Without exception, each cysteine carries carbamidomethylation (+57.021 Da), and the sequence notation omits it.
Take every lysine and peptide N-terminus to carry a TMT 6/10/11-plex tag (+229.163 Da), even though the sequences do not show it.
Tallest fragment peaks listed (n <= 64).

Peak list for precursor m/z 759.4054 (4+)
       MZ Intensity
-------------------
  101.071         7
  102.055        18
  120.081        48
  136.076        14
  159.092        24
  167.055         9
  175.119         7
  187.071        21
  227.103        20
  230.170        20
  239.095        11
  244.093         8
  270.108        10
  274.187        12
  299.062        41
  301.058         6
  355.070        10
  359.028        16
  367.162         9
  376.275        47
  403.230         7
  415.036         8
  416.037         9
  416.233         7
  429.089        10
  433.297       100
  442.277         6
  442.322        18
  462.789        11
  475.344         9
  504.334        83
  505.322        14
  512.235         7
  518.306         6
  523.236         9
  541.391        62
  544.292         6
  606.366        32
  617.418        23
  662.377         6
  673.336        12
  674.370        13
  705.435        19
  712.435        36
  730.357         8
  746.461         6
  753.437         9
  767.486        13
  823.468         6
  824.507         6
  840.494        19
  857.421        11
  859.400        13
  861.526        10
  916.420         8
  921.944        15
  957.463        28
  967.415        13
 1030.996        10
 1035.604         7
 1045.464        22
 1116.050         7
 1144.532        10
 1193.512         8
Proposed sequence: LEPIEHLYVDCDEAFLGVVTEK
Reliability: 99%
Modifications: only the fixed ones
Precursor error: +4.9 ppm
Intensity explained: 27%
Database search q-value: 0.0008
Protein's organism: Oceanidesulfovibrio marinus
Stretches of unproven order: L1-V9, D10-D12
What each peak is: 102.055 imm E, 120.081 imm F, 136.076 imm Y, 230.170 cleaved tag, 376.275 y1, 505.322 y2, 606.366 y3, 662.377 b9^2, 705.435 y4, 857.421 b12^2, 861.526 y6, 921.944 b13^2, 957.463 b14^2, 1030.996 b15^2, 1116.050 b17^2

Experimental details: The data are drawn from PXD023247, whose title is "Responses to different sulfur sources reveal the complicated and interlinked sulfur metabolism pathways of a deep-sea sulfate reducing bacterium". The analysed material came from Oceanidesulfovibrio marinus. The sample: run type: fraction series; strain: CS1; material: cells. Proteolysis was carried out with trypsin. Recorded with HCD fragmentation (instrument: Q Exactive Plus).